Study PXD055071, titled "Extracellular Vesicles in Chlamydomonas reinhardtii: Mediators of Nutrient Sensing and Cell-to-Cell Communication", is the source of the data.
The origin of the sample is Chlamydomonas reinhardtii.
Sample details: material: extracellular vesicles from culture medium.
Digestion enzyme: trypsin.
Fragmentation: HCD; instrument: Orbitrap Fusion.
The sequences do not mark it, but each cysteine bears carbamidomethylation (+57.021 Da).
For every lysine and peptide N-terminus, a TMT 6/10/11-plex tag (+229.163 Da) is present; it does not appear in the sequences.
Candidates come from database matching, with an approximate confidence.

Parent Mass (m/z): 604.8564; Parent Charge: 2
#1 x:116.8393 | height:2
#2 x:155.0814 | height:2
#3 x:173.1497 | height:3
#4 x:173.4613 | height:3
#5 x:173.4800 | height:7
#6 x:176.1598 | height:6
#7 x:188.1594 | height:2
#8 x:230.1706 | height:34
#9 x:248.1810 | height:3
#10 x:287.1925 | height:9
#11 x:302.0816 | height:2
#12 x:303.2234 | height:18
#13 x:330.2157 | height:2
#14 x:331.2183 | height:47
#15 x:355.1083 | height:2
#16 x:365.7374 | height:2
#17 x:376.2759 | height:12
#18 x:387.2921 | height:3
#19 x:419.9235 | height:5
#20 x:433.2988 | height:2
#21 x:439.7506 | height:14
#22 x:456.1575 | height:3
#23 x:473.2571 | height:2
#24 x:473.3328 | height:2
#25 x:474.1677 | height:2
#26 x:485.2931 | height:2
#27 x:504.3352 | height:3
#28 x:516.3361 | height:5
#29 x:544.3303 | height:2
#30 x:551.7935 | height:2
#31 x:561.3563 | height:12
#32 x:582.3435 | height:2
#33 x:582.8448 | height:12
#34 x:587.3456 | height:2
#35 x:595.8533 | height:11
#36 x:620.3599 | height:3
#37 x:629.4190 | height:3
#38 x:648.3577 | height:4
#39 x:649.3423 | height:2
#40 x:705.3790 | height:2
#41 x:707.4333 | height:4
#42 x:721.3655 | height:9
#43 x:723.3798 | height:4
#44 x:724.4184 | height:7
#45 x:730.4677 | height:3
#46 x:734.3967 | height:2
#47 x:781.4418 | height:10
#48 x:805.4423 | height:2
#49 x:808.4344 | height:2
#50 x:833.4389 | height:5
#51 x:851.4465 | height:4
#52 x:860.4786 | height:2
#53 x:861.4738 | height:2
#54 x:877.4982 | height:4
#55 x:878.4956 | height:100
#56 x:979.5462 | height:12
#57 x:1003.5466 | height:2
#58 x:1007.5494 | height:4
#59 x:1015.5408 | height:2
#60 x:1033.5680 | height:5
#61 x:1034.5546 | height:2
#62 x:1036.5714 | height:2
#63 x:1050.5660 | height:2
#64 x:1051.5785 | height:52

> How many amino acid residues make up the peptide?
7 residues in total.

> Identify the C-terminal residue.
Lysine [K].

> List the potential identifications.
TPGYGQK
Estimated confidence: 99%

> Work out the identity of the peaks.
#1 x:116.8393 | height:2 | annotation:none
#2 x:155.0814 | height:2 | annotation:int PG
#3 x:173.1497 | height:3 | annotation:none
#4 x:173.4613 | height:3 | annotation:none
#5 x:173.4800 | height:7 | annotation:none
#6 x:176.1598 | height:6 | annotation:none
#7 x:188.1594 | height:2 | annotation:none
#8 x:230.1706 | height:34 | annotation:tag ion
#9 x:248.1810 | height:3 | annotation:none
#10 x:287.1925 | height:9 | annotation:none
#11 x:302.0816 | height:2 | annotation:none
#12 x:303.2234 | height:18 | annotation:a1
#13 x:330.2157 | height:2 | annotation:none
#14 x:331.2183 | height:47 | annotation:b1
#15 x:355.1083 | height:2 | annotation:none
#16 x:365.7374 | height:2 | annotation:none
#17 x:376.2759 | height:12 | annotation:y1
#18 x:387.2921 | height:3 | annotation:none
#19 x:419.9235 | height:5 | annotation:none
#20 x:433.2988 | height:2 | annotation:none
#21 x:439.7506 | height:14 | annotation:y6^2
#22 x:456.1575 | height:3 | annotation:none
#23 x:473.2571 | height:2 | annotation:none
#24 x:473.3328 | height:2 | annotation:none
#25 x:474.1677 | height:2 | annotation:none
#26 x:485.2931 | height:2 | annotation:b3
#27 x:504.3352 | height:3 | annotation:y2
#28 x:516.3361 | height:5 | annotation:none
#29 x:544.3303 | height:2 | annotation:y3-17
#30 x:551.7935 | height:2 | annotation:none
#31 x:561.3563 | height:12 | annotation:y3
#32 x:582.3435 | height:2 | annotation:none
#33 x:582.8448 | height:12 | annotation:none
#34 x:587.3456 | height:2 | annotation:none
#35 x:595.8533 | height:11 | annotation:precursor-18^2
#36 x:620.3599 | height:3 | annotation:a4
#37 x:629.4190 | height:3 | annotation:none
#38 x:648.3577 | height:4 | annotation:b4
#39 x:649.3423 | height:2 | annotation:none
#40 x:705.3790 | height:2 | annotation:b5
#41 x:707.4333 | height:4 | annotation:none
#42 x:721.3655 | height:9 | annotation:none
#43 x:723.3798 | height:4 | annotation:none
#44 x:724.4184 | height:7 | annotation:y4
#45 x:730.4677 | height:3 | annotation:none
#46 x:734.3967 | height:2 | annotation:none
#47 x:781.4418 | height:10 | annotation:y5
#48 x:805.4423 | height:2 | annotation:a6
#49 x:808.4344 | height:2 | annotation:none
#50 x:833.4389 | height:5 | annotation:b6
#51 x:851.4465 | height:4 | annotation:none
#52 x:860.4786 | height:2 | annotation:none
#53 x:861.4738 | height:2 | annotation:y6-17
#54 x:877.4982 | height:4 | annotation:none
#55 x:878.4956 | height:100 | annotation:y6
#56 x:979.5462 | height:12 | annotation:none
#57 x:1003.5466 | height:2 | annotation:none
#58 x:1007.5494 | height:4 | annotation:none
#59 x:1015.5408 | height:2 | annotation:none
#60 x:1033.5680 | height:5 | annotation:none
#61 x:1034.5546 | height:2 | annotation:none
#62 x:1036.5714 | height:2 | annotation:none
#63 x:1050.5660 | height:2 | annotation:none
#64 x:1051.5785 | height:52 | annotation:none